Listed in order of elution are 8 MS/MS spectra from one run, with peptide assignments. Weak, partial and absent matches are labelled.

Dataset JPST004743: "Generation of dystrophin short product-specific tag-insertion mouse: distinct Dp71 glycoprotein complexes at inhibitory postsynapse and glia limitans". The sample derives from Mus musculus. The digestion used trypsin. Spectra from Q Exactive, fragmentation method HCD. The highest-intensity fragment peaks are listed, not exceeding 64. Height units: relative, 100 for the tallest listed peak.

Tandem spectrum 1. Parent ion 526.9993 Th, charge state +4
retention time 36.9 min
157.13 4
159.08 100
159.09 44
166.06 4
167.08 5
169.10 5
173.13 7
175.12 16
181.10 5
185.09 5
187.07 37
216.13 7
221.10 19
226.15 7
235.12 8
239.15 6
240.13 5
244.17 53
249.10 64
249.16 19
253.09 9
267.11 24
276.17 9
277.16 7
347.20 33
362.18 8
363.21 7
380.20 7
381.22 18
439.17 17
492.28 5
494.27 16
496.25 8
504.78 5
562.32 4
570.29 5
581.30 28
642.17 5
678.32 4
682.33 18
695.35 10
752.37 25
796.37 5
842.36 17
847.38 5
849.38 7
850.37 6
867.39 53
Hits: {"EHLKGHETQTTC(cam)WDHPK as its M+1 isotope": "90%"}
Monoisotopic mass: 2102.9592 Da; From protein: Dystrophin Dp71b (Dmd, A0A023ZT56); Neutral mass: 2103.968 Da (M+1 peak)
Interpreted peaks:
157.13 4 n/a
159.08 100 n/a
159.09 44 immonium W
166.06 4 n/a
167.08 5 n/a
169.10 5 n/a
173.13 7 n/a
175.12 16 n/a
181.10 5 n/a
185.09 5 n/a
187.07 37 n/a
216.13 7 n/a
221.10 19 n/a
226.15 7 y2-18
235.12 8 n/a
239.15 6 n/a
240.13 5 n/a
244.17 53 y2
249.10 64 b2-18
249.16 19 n/a
253.09 9 n/a
267.11 24 b2
276.17 9 n/a
277.16 7 n/a
347.20 33 n/a
362.18 8 b3-18
363.21 7 y3-18
380.20 7 b3
381.22 18 y3
439.17 17 int. WDH
492.28 5 n/a
494.27 16 n/a
496.25 8 y4
504.78 5 n/a
562.32 4 n/a
570.29 5 n/a
581.30 28 n/a
642.17 5 n/a
678.32 4 n/a
682.33 18 y5
695.35 10 n/a
752.37 25 n/a
796.37 5 n/a
842.36 17 y6
847.38 5 n/a
849.38 7 n/a
850.37 6 n/a
867.39 53 n/a

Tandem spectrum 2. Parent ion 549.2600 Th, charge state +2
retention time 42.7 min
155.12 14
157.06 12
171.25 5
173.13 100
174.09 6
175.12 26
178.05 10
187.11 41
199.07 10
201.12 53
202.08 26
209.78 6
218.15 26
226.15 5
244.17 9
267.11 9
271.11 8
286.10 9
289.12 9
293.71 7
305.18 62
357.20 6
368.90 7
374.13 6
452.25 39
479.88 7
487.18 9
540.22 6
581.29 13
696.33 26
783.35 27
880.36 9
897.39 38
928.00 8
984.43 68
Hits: {"ISNSS(fo)EFSAK": "85%"}
Monoisotopic mass: 1096.5037 Da; Error: +1.6 ppm; From protein: Pleckstrin and Sec7 domain containing 3 (Psd3, Q8C0E9); Neutral mass: 1096.505 Da
Interpreted peaks:
155.12 14 n/a
157.06 12 n/a
171.25 5 n/a
173.13 100 a2
174.09 6 int. SN-28
175.12 26 n/a
178.05 10 n/a
187.11 41 n/a
199.07 10 n/a
201.12 53 b2
202.08 26 int. SN
209.78 6 n/a
218.15 26 y2
226.15 5 n/a
244.17 9 n/a
267.11 9 n/a
271.11 8 int. SNS-18
286.10 9 n/a
289.12 9 int. SNS
293.71 7 n/a
305.18 62 y3
357.20 6 n/a
368.90 7 n/a
374.13 6 n/a
452.25 39 y4
479.88 7 n/a
487.18 9 n/a
540.22 6 n/a
581.29 13 y5
696.33 26 y6
783.35 27 y7
880.36 9 b8
897.39 38 y8
928.00 8 n/a
984.43 68 y9

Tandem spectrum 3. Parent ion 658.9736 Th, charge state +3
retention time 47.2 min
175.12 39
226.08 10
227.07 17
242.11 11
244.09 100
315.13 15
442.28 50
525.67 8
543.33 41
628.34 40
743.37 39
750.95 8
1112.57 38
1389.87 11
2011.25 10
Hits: {"DQASGTTSDPGSKN(deam)GEPLGR": "90%"}
Monoisotopic mass: 1973.8926 Da; Error: +3.2 ppm; From protein: Membrane-associated phosphatidylinositol transfer protein 2 (Pitpnm2, Q6ZPQ6); Neutral mass: 1973.899 Da
Interpreted peaks:
175.12 39 y1
226.08 10 b2-18
227.07 17 b2-17
242.11 11 int. PGS
244.09 100 b2
315.13 15 b3
442.28 50 y4
525.67 8 n/a
543.33 41 n/a
628.34 40 y6
743.37 39 y7
750.95 8 n/a
1112.57 38 y11
1389.87 11 n/a
2011.25 10 n/a

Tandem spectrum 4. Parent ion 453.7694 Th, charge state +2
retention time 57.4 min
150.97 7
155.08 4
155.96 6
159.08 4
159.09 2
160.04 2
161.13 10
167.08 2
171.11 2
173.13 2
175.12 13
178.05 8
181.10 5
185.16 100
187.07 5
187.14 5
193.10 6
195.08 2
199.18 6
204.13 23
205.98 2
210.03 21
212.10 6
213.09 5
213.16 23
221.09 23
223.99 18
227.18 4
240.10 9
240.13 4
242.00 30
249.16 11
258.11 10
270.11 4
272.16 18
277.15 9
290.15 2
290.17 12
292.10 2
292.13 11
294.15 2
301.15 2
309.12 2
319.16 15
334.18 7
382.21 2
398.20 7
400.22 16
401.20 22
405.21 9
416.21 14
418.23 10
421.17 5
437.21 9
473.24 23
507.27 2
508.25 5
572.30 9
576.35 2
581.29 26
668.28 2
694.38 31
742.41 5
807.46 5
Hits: {"VIIYQE(me)K": "65%", "VIIYQEK(me)": "25%"}
From protein: Poly(U)-binding-splicing factor PUF60 (Puf60, Q3UEB3); Neutral mass: 905.524 Da
Interpreted peaks, taking the likeliest candidate:
150.97 7 n/a
155.08 4 n/a
155.96 6 n/a
159.08 4 n/a
159.09 2 n/a
160.04 2 n/a
161.13 10 n/a
167.08 2 n/a
171.11 2 n/a
173.13 2 n/a
175.12 13 n/a
178.05 8 n/a
181.10 5 n/a
185.16 100 a2
187.07 5 n/a
187.14 5 n/a
193.10 6 n/a
195.08 2 n/a
199.18 6 int. II-28
204.13 23 n/a
205.98 2 n/a
210.03 21 n/a
212.10 6 n/a
213.09 5 n/a
213.16 23 b2
221.09 23 n/a
223.99 18 n/a
227.18 4 int. II
240.10 9 n/a
240.13 4 n/a
242.00 30 n/a
249.16 11 int. IY-28
258.11 10 n/a
270.11 4 n/a
272.16 18 y2-18
277.15 9 int. IY
290.15 2 n/a
290.17 12 y2
292.10 2 n/a
292.13 11 int. YQ
294.15 2 n/a
301.15 2 n/a
309.12 2 n/a
319.16 15 n/a
334.18 7 n/a
382.21 2 n/a
398.20 7 n/a
400.22 16 y3-18
401.20 22 y3-17
405.21 9 int. IYQ
416.21 14 n/a
418.23 10 y3
421.17 5 n/a
437.21 9 n/a
473.24 23 n/a
507.27 2 n/a
508.25 5 n/a
572.30 9 n/a
576.35 2 n/a
581.29 26 y4
668.28 2 n/a
694.38 31 y5
742.41 5 b6-18
807.46 5 y6

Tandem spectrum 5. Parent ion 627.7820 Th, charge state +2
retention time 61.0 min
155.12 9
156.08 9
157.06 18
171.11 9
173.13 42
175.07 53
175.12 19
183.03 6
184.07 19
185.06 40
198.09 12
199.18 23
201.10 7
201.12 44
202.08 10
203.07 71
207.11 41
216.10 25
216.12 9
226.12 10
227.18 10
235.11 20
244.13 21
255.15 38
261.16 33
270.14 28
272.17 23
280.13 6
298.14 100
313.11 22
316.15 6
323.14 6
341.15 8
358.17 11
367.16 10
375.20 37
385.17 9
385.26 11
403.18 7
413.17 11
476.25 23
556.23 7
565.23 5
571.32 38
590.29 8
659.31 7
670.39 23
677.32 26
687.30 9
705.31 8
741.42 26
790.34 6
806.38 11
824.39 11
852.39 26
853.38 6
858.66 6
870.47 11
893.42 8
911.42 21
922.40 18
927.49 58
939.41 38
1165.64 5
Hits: {"DSLSFS(fo)NTNNK": "45%", "DSLS(fo)FSNTNNK": "40%"}
From protein: Complement C1q subcomponent subunit A (C1qa, P98086); Neutral mass: 1253.549 Da
Interpreted peaks, taking the likeliest candidate:
155.12 9 n/a
156.08 9 n/a
157.06 18 n/a
171.11 9 n/a
173.13 42 n/a
175.07 53 a2
175.12 19 n/a
183.03 6 n/a
184.07 19 n/a
185.06 40 b2-18
198.09 12 n/a
199.18 23 n/a
201.10 7 n/a
201.12 44 n/a
202.08 10 n/a
203.07 71 b2
207.11 41 n/a
216.10 25 n/a
216.12 9 n/a
226.12 10 n/a
227.18 10 n/a
235.11 20 n/a
244.13 21 y2-17
255.15 38 n/a
261.16 33 y2
270.14 28 n/a
272.17 23 n/a
280.13 6 n/a
298.14 100 b3-18
313.11 22 n/a
316.15 6 b3
323.14 6 n/a
341.15 8 n/a
358.17 11 y3-17
367.16 10 n/a
375.20 37 y3
385.17 9 b4-18
385.26 11 n/a
403.18 7 b4
413.17 11 n/a
476.25 23 y4
556.23 7 n/a
565.23 5 n/a
571.32 38 n/a
590.29 8 y5
659.31 7 n/a
670.39 23 n/a
677.32 26 n/a
687.30 9 y6-18
705.31 8 y6
741.42 26 n/a
790.34 6 n/a
806.38 11 n/a
824.39 11 n/a
852.39 26 y7
853.38 6 n/a
858.66 6 n/a
870.47 11 n/a
893.42 8 n/a
911.42 21 n/a
922.40 18 y8-17
927.49 58 n/a
939.41 38 y8
1165.64 5 n/a

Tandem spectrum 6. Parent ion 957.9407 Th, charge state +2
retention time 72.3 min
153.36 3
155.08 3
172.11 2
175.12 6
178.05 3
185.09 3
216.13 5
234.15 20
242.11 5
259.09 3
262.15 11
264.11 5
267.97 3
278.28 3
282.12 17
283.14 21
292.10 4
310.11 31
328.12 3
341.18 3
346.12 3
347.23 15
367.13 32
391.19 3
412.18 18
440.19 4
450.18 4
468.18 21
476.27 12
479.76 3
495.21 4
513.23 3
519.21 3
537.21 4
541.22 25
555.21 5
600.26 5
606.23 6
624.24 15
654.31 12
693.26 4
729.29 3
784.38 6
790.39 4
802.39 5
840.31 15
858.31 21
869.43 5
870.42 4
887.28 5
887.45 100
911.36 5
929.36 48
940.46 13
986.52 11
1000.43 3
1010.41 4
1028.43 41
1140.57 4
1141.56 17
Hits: {"(fo)-GSHGTSSSEAVPGQEELSK": "85%"}
Monoisotopic mass: 1913.8603 Da; Error: +3.4 ppm; From protein: Rab11 family-interacting protein 5 (Rab11fip5, Q8R361); Neutral mass: 1913.867 Da
Interpreted peaks:
153.36 3 n/a
155.08 3 int. PG
172.11 2 n/a
175.12 6 n/a
178.05 3 n/a
185.09 3 n/a
216.13 5 y2-18
234.15 20 y2
242.11 5 n/a
259.09 3 int. EE
262.15 11 n/a
264.11 5 n/a
267.97 3 n/a
278.28 3 n/a
282.12 17 a3
283.14 21 int. PGQ
292.10 4 b3-18
310.11 31 b3
328.12 3 n/a
341.18 3 n/a
346.12 3 n/a
347.23 15 y3
367.13 32 b4
391.19 3 n/a
412.18 18 int. PGQE
440.19 4 a5
450.18 4 b5-18
468.18 21 b5
476.27 12 y4
479.76 3 n/a
495.21 4 n/a
513.23 3 n/a
519.21 3 n/a
537.21 4 b6-18
541.22 25 int. PGQEE
555.21 5 b6
600.26 5 n/a
606.23 6 n/a
624.24 15 b7-18
654.31 12 int. PGQEEL
693.26 4 n/a
729.29 3 n/a
784.38 6 n/a
790.39 4 y7
802.39 5 n/a
840.31 15 b9-18
858.31 21 b9
869.43 5 y8-18
870.42 4 y8-17
887.28 5 n/a
887.45 100 y8
911.36 5 b10-18
929.36 48 b10
940.46 13 n/a
986.52 11 y9
1000.43 3 a11
1010.41 4 b11-18
1028.43 41 b11
1140.57 4 n/a
1141.56 17 n/a

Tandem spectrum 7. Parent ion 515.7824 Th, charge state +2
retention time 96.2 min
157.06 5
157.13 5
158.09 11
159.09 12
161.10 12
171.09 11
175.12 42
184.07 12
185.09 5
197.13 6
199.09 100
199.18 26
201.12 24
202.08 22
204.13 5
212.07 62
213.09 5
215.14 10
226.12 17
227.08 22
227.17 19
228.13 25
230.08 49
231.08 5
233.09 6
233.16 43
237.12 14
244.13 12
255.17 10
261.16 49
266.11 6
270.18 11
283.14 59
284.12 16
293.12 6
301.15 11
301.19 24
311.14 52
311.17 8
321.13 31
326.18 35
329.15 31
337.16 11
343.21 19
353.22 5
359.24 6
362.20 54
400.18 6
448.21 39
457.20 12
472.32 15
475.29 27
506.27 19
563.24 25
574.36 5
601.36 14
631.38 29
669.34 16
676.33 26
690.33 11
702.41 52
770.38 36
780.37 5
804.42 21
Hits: {"(fo)-NSVAGVLTNK": "75%", "NS(fo)VAGVLTNK": "10%"}
From protein: Zinc finger C2HC domain-containing protein 1A (Zc2hc1a, Q8BJH1); Neutral mass: 1029.550 Da
Interpreted peaks, taking the likeliest candidate:
157.06 5 n/a
157.13 5 n/a
158.09 11 n/a
159.09 12 n/a
161.10 12 n/a
171.09 11 n/a
175.12 42 n/a
184.07 12 n/a
185.09 5 n/a
197.13 6 n/a
199.09 100 n/a
199.18 26 n/a
201.12 24 n/a
202.08 22 a2
204.13 5 n/a
212.07 62 b2-18
213.09 5 n/a
215.14 10 n/a
226.12 17 n/a
227.08 22 n/a
227.17 19 n/a
228.13 25 int. VAG
230.08 49 b2
231.08 5 n/a
233.09 6 n/a
233.16 43 n/a
237.12 14 n/a
244.13 12 y2-17
255.17 10 n/a
261.16 49 y2
266.11 6 n/a
270.18 11 int. GVL
283.14 59 n/a
284.12 16 n/a
293.12 6 n/a
301.15 11 a3
301.19 24 n/a
311.14 52 b3-18
311.17 8 n/a
321.13 31 n/a
326.18 35 n/a
329.15 31 b3
337.16 11 n/a
343.21 19 n/a
353.22 5 n/a
359.24 6 n/a
362.20 54 y3
400.18 6 b4
448.21 39 n/a
457.20 12 b5
472.32 15 n/a
475.29 27 y4
506.27 19 n/a
563.24 25 n/a
574.36 5 y5
601.36 14 n/a
631.38 29 y6
669.34 16 n/a
676.33 26 n/a
690.33 11 n/a
702.41 52 y7
770.38 36 n/a
780.37 5 n/a
804.42 21 n/a

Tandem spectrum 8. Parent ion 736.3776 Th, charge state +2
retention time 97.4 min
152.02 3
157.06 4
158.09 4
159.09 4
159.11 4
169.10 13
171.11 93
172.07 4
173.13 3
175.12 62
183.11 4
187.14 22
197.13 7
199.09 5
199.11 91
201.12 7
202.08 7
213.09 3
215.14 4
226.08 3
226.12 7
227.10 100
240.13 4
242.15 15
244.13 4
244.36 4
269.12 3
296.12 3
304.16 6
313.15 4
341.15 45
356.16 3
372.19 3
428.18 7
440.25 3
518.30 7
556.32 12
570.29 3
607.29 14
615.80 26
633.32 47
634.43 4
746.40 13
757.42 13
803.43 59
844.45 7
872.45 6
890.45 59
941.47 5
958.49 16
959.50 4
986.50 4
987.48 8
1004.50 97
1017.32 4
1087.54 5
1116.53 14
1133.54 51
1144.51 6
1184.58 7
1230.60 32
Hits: {"LGAPENSGIS(fo)TLER": "90%"}
Monoisotopic mass: 1470.7314 Da; Error: +6.3 ppm; From protein: FERM, ARHGEF and pleckstrin domain-containing protein 1 (Farp1, F8VPU2); Neutral mass: 1470.741 Da
Interpreted peaks:
152.02 3 n/a
157.06 4 n/a
158.09 4 y1-17
159.09 4 n/a
159.11 4 n/a
169.10 13 int. AP
171.11 93 b2
172.07 4 n/a
173.13 3 n/a
175.12 62 y1
183.11 4 n/a
187.14 22 int. TL-28
197.13 7 int. TL-18
199.09 5 n/a
199.11 91 int. PE-28
201.12 7 n/a
202.08 7 int. NS
213.09 3 n/a
215.14 4 int. TL
226.08 3 n/a
226.12 7 int. GAP
227.10 100 int. PE
240.13 4 n/a
242.15 15 b3
244.13 4 n/a
244.36 4 n/a
269.12 3 n/a
296.12 3 n/a
304.16 6 y2
313.15 4 n/a
341.15 45 int. PEN
356.16 3 n/a
372.19 3 int. NSGI
428.18 7 int. PENS
440.25 3 n/a
518.30 7 y4
556.32 12 n/a
570.29 3 n/a
607.29 14 y11-17^2+
615.80 26 y11^2+
633.32 47 y5
634.43 4 n/a
746.40 13 y6
757.42 13 n/a
803.43 59 y7
844.45 7 n/a
872.45 6 y8-18
890.45 59 y8
941.47 5 n/a
958.49 16 n/a
959.50 4 n/a
986.50 4 y9-18
987.48 8 y9-17
1004.50 97 y9
1017.32 4 n/a
1087.54 5 n/a
1116.53 14 n/a
1133.54 51 y10
1144.51 6 n/a
1184.58 7 n/a
1230.60 32 y11